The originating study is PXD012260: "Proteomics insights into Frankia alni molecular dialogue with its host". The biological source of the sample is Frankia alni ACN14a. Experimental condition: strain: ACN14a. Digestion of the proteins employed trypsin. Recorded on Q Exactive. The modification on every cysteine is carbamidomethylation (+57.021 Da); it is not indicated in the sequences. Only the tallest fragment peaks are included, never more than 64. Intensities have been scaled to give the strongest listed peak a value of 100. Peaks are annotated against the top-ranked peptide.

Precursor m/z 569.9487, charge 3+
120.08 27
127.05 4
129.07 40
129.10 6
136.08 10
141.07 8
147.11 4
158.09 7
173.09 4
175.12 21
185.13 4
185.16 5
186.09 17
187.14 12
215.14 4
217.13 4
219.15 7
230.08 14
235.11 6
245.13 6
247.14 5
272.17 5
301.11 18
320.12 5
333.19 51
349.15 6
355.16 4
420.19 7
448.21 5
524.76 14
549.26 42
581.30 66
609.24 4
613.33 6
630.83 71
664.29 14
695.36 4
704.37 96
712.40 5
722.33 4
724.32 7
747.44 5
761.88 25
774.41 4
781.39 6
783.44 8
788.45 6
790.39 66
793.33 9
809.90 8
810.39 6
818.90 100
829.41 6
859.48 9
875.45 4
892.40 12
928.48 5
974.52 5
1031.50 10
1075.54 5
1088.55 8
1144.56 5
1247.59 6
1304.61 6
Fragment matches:
175.12  y1
333.19  y3
448.21  y4
549.26  y5
664.29  y6
793.33  y7
892.40  y8
524.76  y9^2+
581.30  y10^2+
630.83  y11^2+
704.37  y12^2+
761.88  y13^2+
790.39  y14^2+
818.90  y15^2+
129.07  b2
186.09  b3
301.11  b4
245.13  y2-NH3
1144.56  y10-NH3
695.36  y12-H2O^2+
781.39  y14-H2O^2+
809.90  y15-H2O^2+
810.39  y15-NH3^2+
158.09  a3
219.15  internal FV-CO
230.08  internal GGD
247.14  internal FV
320.12  internal GDF
120.08  imm(F)
Ranking:
1. AGGDFVLRVEDTDASR - 0.99
Formula: C71H114N22O27
Mass error: +1.1 ppm
Share of listed intensity explained: 79%
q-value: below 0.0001
Protein match: Glutamate--tRNA ligase (gltX, Q0RF57)
Location: 36-51
Organism: Frankia alni
Measured neutral mass: 1706.824 Da
Stretches of unproven order: A14-S15